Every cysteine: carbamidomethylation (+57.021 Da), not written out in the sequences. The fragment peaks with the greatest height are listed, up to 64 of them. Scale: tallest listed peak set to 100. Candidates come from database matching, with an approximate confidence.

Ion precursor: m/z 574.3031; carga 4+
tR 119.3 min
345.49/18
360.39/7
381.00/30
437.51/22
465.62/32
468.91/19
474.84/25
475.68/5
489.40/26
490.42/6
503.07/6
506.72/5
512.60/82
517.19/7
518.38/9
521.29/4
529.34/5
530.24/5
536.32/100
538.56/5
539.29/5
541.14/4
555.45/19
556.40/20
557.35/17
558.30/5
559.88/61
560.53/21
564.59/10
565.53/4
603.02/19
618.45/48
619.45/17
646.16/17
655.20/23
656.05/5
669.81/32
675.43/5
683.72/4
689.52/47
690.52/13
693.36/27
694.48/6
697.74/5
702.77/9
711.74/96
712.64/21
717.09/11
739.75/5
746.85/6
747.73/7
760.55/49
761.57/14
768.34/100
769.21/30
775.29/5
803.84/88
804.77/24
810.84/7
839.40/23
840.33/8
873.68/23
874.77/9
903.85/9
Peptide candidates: not identified
Neutral mass: 2293.183 Da

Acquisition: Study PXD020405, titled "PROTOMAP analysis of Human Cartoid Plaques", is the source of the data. Biological source: Homo sapiens. The enzyme used for digestion was trypsin. Peptides were fragmented with CID. The fragment scans are low resolution (about ±0.5 m/z).